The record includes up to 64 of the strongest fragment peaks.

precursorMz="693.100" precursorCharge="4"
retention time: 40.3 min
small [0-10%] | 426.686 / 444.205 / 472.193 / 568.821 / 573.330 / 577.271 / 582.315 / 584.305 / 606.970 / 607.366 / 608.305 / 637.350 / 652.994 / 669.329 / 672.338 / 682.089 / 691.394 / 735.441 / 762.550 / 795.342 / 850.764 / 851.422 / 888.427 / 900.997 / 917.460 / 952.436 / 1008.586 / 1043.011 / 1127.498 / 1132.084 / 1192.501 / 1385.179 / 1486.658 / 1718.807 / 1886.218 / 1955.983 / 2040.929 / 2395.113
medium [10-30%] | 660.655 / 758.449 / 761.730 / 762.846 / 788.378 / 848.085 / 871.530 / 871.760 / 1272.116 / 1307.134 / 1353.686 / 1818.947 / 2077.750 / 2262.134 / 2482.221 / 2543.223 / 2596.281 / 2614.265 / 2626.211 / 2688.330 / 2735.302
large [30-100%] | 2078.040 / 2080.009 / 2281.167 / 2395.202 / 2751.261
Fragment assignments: b5-NH3 = 472.193, y10 2+ = 568.821, y5 = 573.330, y17 3+ = 606.970, y11 2+ = 637.350, y7 = 758.449, y23 3+ = 848.085, y8 = 871.530, y24 3+ = 871.760, y9 = 1008.586, y19 2+ = 1043.011, y21-H2O 2+ = 1132.084, y24 2+ = 1307.134, precursor 2+ = 1385.179, y17 = 1818.947, y18 = 1955.983, y21 = 2281.167, y22 = 2395.202, y24-NH3 = 2596.281
Proposed sequence: GVAM(ox)NPVEHP(ox)FGGGNHQHIGKPSTIR, probability 0.25; GVAM(ox)NP(ox)VEHPFGGGNHQHIGKPSTIR, probability 0.05; something unlisted, probability 0.70
Localization is not certain.
Neutral mass: 2768.371 Da

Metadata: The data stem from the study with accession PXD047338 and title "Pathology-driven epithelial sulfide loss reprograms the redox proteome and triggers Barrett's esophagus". Material from Homo sapiens was analysed. Sample details: material: esophageal biopsy. The peptides result from digestion with trypsin. The instrument in this experiment was timsTOF Pro 2.